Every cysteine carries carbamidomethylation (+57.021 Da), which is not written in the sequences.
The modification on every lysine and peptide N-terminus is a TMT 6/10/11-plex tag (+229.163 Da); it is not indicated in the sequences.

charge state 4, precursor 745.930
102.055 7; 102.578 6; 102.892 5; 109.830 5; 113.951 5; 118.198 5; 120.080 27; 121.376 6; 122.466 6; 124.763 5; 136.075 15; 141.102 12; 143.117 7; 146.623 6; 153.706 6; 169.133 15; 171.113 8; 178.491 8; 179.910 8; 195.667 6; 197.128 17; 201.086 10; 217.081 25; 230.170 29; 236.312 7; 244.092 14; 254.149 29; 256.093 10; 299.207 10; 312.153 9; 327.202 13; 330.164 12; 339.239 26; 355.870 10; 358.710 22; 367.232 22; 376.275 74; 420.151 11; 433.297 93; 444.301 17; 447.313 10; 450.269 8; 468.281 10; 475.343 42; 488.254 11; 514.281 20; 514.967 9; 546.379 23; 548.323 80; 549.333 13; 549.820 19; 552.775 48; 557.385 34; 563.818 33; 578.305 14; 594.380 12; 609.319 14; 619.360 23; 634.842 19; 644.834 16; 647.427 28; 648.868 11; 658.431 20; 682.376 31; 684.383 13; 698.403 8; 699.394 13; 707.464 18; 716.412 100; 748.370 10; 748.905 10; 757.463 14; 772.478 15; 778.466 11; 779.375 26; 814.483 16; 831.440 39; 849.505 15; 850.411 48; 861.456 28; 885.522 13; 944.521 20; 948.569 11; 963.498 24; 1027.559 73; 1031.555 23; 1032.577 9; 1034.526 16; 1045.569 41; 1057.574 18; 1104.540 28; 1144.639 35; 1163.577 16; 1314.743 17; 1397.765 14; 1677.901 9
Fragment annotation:
ion	m/z
y1	376.275
y2	433.297
y3	548.323
y4	619.360
y5	716.412
y5 2+	358.710
y6	831.440
y8	1031.555
y12 2+	699.394
b2	444.301
b3	557.385
b4	658.431
b5	772.478
b7	944.521
b8	1045.569
b9	1144.639
b11	1314.743
y9-H2O 2+	563.818
b8-H2O	1027.559
LG-CO internal	143.117
PV-CO internal	169.133
LG internal	171.113
PV internal	197.128
AN(+0.98)G internal	244.092
PVG internal	254.149
VDP internal	312.153
LGVG internal	327.202
VGIP internal	367.232
PVGIT internal	468.281
whole tag	230.170
Candidate: TLITNDGTVLGVGIPVGITVDPAN(+0.98)GK 99%
PTMs: deamidation on N24; Formula: C127[13C]8H228N30[15N]2O42; Protein: EGF-like domain-containing protein (LRP2, A0ABI8A380); Taxon: Felis catus; Neutral mass: 2979.691 Da

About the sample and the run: Taxonomy: Felis catus. Recorded for this sample: material: kidney cortex. Peptides were generated by digestion with trypsin. Instrument | Orbitrap Fusion Lumos.